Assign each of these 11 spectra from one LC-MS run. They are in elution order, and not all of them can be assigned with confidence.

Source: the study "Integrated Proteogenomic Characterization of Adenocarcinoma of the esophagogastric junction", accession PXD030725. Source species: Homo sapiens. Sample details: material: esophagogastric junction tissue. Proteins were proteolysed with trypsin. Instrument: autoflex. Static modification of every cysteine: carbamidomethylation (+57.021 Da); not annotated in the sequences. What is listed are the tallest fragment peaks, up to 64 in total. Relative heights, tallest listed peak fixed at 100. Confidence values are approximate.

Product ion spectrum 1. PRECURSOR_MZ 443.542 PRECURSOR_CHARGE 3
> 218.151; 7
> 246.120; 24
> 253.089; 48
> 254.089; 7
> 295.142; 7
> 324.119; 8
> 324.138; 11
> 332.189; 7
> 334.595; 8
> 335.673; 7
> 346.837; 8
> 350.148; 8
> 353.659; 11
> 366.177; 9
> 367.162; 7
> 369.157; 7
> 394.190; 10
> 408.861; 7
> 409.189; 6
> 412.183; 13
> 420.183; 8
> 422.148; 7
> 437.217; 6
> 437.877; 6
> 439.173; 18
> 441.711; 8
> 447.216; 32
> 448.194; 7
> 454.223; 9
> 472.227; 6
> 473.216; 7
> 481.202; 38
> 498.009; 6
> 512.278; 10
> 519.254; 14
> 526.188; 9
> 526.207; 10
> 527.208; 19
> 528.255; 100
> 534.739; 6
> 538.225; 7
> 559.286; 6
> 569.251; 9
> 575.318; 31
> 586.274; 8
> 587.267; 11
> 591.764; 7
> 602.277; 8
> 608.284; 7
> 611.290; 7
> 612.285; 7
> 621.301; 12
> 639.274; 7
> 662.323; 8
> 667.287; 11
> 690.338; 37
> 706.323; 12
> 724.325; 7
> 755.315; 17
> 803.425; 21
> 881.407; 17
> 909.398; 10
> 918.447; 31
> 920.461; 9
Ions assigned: 218.15 y2 | 246.12 a2 | 332.19 y3 | 366.18 int HDI | 437.88 parent-NH3+++ | 439.17 int WHD | 441.71 b7++ | 447.22 y4 | 481.20 int HDID | 519.25 y9-H2O++ | 526.21 b4 | 528.26 y9++ | 575.32 y5 | 591.76 b10++ | 612.29 y10-H2O++ | 621.30 y10++ | 690.34 y6 | 803.43 y7 | 918.45 y8
Sequence: SWHDIDKDNAK (prob. 0.99)

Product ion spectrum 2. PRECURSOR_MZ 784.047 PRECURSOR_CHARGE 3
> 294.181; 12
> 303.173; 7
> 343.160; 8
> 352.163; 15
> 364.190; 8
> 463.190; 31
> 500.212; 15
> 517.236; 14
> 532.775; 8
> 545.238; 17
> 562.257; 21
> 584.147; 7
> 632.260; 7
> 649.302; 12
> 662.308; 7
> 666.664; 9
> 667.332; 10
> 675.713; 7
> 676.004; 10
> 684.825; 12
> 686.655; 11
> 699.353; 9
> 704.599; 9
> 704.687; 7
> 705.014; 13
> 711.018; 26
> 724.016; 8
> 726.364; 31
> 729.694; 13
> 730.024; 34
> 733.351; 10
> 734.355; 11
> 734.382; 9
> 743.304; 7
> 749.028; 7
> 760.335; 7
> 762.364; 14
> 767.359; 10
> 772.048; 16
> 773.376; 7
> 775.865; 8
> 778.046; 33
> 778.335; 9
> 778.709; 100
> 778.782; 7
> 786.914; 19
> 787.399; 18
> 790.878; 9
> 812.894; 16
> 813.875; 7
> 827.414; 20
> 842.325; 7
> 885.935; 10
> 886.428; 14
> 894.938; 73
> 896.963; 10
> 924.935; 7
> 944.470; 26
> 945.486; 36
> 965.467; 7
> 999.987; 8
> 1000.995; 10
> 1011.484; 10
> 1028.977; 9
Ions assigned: 294.18 y2 | 463.19 b4 | 500.21 b9-NH3++ | 545.24 b5-NH3 | 562.26 b5 | 632.26 b6-NH3 | 649.30 b6 | 684.83 b13-H2O++ | 726.36 y6 | 729.69 y20+++ | 760.34 b7-H2O | 762.36 b14++ | 778.05 parent-H2O+++ | 778.34 b7 | 786.91 y14++ | 812.89 b15++ | 827.41 y7 | 885.94 y16-H2O++ | 886.43 y16-NH3++ | 894.94 y16++ | 924.94 b17++ | 944.47 y17++ | 999.99 y18-NH3++ | 1028.98 b19++
Sequence: YGNQVSEHTLGTVHTHSAHFK (prob. 0.90)

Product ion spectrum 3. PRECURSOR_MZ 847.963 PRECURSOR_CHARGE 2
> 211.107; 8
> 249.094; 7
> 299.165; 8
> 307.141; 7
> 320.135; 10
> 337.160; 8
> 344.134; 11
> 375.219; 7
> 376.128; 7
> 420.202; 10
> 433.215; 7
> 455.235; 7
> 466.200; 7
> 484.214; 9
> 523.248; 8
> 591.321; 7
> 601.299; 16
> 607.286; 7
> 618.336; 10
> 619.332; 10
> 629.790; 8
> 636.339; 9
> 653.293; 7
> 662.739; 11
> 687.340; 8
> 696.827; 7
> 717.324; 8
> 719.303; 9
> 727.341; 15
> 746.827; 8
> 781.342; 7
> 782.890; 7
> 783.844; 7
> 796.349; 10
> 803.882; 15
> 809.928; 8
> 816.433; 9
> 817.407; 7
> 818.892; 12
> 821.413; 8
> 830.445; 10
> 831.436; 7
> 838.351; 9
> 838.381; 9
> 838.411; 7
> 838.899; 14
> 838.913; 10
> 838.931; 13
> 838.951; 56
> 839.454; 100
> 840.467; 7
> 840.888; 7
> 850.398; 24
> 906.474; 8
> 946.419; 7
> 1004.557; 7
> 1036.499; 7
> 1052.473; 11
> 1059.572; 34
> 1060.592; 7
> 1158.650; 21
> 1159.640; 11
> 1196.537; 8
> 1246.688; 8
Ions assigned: 249.09 b2-NH3 | 320.14 b3-NH3 | 337.16 b3 | 433.22 b4-NH3 | 618.34 b6-H2O | 619.33 b6-NH3 | 636.34 b6 | 838.95 parent-H2O++ | 839.45 parent-NH3++ | 1059.57 y10 | 1158.65 y11
Sequence: QHALSVGPQTTTLSVR (prob. 0.60); alternatively other (prob. 0.40)

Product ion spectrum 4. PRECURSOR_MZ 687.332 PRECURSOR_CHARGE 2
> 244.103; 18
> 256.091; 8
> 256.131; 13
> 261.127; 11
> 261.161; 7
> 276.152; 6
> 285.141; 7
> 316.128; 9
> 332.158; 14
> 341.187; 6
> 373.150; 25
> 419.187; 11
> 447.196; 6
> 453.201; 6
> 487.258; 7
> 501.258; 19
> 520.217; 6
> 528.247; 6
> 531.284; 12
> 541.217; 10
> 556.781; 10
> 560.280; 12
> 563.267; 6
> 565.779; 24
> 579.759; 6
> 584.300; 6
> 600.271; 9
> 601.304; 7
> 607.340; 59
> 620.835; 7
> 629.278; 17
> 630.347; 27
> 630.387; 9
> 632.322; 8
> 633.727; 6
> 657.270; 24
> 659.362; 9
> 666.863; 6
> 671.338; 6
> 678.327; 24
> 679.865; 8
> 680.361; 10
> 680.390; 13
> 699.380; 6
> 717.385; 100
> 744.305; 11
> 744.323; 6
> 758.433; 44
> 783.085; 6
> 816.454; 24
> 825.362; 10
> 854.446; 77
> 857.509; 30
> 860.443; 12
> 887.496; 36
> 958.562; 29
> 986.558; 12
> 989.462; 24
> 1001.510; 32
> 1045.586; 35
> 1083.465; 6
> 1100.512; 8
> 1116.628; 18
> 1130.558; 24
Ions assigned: 244.10 b2 | 316.13 int WE | 373.15 b3 | 501.26 y8++ | 520.22 b4 | 531.28 y4 | 556.78 y9-H2O++ | 565.78 y9++ | 600.27 b10++ | 629.28 a5 | 630.35 y5 | 657.27 b5 | 678.33 parent-H2O++ | 699.38 y6-H2O | 717.39 y6 | 744.31 b6 | 825.36 b7-H2O | 854.45 y7 | 1001.51 y8 | 1130.56 y9
Sequence: GWEFHSVELNR (prob. 0.99)

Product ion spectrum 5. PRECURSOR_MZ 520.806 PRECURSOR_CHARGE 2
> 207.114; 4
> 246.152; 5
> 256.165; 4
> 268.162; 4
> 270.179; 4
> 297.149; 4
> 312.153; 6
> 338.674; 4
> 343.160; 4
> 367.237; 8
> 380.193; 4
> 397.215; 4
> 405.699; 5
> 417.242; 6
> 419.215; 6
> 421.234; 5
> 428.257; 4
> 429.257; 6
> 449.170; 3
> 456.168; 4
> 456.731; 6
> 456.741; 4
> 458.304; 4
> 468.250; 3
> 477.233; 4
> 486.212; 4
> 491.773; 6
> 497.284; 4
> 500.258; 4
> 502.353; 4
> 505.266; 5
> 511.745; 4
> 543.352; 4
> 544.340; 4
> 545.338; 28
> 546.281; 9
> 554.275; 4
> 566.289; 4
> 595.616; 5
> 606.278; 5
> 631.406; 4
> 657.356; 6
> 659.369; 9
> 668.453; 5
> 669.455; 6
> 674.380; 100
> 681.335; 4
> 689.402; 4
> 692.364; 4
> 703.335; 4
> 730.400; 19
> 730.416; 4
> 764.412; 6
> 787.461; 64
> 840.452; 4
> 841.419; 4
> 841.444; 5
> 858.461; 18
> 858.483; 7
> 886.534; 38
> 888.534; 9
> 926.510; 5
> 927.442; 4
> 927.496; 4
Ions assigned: 246.15 y2 | 367.24 b4 | 458.30 y4 | 545.34 y5 | 657.36 y6-NH3 | 674.38 y6 | 787.46 y7 | 886.53 y8
Sequence: GPVLESIVAR (prob. 0.99)
Probably mixed in: ALQALEELR/2 at m/z 521.80, with 417.24 y3 | 546.28 y4 | 659.37 y5 | 858.46 y7

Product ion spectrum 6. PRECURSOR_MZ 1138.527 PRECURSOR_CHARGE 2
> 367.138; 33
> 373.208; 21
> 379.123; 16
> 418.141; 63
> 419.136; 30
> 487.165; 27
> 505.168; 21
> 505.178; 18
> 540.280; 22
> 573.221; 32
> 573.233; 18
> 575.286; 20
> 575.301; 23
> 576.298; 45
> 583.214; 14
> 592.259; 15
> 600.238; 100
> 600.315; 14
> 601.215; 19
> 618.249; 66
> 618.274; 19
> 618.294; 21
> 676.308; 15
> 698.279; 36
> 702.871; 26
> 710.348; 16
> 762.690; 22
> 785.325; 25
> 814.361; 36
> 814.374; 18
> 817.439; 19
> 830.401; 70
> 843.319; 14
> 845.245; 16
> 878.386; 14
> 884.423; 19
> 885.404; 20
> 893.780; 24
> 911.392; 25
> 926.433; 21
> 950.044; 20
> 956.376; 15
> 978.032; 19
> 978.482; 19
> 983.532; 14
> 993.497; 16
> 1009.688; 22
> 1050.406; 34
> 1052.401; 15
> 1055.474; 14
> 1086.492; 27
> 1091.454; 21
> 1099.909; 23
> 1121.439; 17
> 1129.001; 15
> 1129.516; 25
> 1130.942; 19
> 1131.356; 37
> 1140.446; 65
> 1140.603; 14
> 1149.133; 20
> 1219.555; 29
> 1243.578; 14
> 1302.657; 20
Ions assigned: 418.14 b3 | 487.17 b4-H2O | 505.17 b4 | 575.30 y5 | 600.24 b5-H2O | 618.25 b5 | 698.28 b6-NH3 | 814.37 b7 | 1129.52 parent-H2O++ | 1302.66 y12
Sequence: QECSIPVCGQDQVTVAMTPR (prob. 0.90)

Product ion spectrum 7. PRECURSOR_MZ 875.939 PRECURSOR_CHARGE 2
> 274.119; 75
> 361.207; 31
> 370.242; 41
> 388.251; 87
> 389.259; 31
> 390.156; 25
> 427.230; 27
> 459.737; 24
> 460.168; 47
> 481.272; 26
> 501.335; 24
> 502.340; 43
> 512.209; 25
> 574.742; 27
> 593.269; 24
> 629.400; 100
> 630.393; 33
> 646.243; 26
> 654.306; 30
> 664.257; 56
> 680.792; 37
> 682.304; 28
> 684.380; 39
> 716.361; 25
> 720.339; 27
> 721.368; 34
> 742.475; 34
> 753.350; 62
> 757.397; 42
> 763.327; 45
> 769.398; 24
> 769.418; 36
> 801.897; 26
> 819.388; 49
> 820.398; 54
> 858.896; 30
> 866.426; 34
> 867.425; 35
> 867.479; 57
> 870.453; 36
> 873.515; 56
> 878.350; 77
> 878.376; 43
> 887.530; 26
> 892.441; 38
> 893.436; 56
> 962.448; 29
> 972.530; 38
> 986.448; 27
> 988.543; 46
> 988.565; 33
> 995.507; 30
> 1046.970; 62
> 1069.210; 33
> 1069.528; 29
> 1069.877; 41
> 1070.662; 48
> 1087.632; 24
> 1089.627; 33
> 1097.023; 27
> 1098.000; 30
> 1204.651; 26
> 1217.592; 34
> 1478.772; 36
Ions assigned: 274.12 b2 | 370.24 y3-H2O | 388.25 y3 | 501.34 y4 | 629.40 y5 | 646.24 b6-H2O | 664.26 b6 | 742.48 y6 | 763.33 b7 | 819.39 y14++ | 867.43 parent-NH3++ | 873.52 y7 | 878.35 b8 | 988.54 y8
Sequence: LCSSTDVDMIQLQLK (prob. 0.99)

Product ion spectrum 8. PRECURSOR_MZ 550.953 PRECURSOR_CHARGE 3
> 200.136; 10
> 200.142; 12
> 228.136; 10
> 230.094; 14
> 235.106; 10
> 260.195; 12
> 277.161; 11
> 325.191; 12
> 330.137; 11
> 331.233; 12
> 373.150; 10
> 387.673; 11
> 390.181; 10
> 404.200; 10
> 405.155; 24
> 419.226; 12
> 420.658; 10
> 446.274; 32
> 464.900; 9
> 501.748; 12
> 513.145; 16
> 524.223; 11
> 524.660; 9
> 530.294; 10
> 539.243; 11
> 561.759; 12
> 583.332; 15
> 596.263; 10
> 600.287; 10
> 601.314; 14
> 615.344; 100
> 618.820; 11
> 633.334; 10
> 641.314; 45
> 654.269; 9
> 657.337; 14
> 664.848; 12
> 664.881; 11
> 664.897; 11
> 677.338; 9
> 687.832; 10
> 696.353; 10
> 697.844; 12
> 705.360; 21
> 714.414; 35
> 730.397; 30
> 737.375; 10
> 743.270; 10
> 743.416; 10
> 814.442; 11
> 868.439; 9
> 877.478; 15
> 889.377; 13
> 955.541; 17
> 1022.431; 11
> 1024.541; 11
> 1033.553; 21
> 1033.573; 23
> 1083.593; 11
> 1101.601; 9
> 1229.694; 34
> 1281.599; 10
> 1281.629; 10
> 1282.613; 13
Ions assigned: 260.20 y2 | 405.16 int PCF | 446.27 y3 | 583.33 y4 | 641.31 y9++ | 687.83 b10-NH3++ | 696.35 b10++ | 705.36 y10++ | 730.40 y5 | 877.48 y6 | 1024.54 y7 | 1281.63 y9
Sequence: LQKPCFFFHWLK (prob. 0.99)

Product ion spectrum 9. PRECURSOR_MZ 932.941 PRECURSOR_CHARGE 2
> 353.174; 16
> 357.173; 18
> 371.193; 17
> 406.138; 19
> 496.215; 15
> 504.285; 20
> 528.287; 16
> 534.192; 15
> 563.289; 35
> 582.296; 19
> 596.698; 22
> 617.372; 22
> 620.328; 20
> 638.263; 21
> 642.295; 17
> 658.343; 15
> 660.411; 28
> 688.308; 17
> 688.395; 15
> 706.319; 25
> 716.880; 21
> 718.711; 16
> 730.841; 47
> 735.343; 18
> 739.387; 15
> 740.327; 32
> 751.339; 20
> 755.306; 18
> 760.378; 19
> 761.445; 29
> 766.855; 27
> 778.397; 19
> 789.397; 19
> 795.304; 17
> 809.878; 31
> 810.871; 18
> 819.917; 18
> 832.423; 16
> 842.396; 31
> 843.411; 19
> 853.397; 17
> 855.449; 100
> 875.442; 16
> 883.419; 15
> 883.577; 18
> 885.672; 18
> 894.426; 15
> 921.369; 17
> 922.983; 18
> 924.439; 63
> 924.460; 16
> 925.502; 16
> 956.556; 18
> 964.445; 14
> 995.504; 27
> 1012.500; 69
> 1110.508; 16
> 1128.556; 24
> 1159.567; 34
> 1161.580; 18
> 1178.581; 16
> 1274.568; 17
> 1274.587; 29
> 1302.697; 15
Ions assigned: 688.31 b6-H2O | 706.32 b6 | 730.84 y12++ | 809.88 y14++ | 842.40 y7 | 853.40 b7 | 883.42 y15++ | 924.44 parent-NH3++ | 1012.50 y9 | 1159.57 y10 | 1274.59 y11
Sequence: VFSAWDFGLCGDVHVR (prob. 0.90)

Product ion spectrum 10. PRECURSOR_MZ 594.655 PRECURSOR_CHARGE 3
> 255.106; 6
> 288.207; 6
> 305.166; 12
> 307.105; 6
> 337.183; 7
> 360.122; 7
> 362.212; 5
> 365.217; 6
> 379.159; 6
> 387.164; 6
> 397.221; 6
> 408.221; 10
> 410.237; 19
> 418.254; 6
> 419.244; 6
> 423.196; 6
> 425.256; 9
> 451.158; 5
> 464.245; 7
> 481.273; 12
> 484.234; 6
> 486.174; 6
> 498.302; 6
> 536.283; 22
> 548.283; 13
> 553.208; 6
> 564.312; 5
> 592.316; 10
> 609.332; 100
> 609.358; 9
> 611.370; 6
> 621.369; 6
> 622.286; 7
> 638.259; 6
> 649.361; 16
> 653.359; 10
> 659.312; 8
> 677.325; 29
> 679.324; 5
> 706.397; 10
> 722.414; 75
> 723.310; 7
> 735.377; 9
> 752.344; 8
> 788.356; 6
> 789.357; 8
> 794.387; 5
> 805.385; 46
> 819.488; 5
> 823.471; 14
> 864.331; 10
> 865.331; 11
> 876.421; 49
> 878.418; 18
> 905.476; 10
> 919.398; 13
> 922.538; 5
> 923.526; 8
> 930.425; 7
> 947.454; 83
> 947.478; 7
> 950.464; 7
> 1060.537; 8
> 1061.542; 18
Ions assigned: 288.21 y2 | 418.25 y7++ | 722.41 y6 | 876.42 b7 | 930.43 b8-NH3 | 947.45 b8 | 1060.54 b9
Sequence: MAVDM(+15.99)RRALFSSLLR (prob. 0.60); alternatively M(+15.99)AVDMRRALFSSLLR (prob. 0.15); alternatively other (prob. 0.25)
Same sequence; the site is what is uncertain.

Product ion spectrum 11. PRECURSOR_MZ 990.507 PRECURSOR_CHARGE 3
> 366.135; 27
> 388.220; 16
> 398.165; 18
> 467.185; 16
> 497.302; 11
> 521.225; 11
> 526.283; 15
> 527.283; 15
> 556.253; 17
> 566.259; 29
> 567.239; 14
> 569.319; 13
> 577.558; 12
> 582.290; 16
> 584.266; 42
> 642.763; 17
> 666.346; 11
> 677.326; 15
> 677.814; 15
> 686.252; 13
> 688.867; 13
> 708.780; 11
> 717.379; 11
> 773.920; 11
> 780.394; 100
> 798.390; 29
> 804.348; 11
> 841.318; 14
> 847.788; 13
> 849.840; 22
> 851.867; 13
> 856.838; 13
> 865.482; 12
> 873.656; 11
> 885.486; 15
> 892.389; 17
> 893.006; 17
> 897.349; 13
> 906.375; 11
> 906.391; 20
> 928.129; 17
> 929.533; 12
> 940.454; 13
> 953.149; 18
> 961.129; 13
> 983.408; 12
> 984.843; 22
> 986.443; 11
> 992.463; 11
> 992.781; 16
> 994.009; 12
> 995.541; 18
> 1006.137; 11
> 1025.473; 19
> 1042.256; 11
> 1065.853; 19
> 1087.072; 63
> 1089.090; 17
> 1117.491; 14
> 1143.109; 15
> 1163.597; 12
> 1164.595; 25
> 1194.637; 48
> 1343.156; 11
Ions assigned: 398.17 b4 | 467.19 b5-H2O | 556.25 int PCNAL | 566.26 b6-H2O | 567.24 b6-NH3 | 584.27 b6 | 780.39 b8-H2O | 798.39 b8 | 865.48 y15++ | 885.49 y7 | 984.84 parent-NH3+++ | 1143.11 y20++
Sequence: NPGESVTLPCNALAIPEAHLSWILPNR (prob. 0.60); alternatively other (prob. 0.40)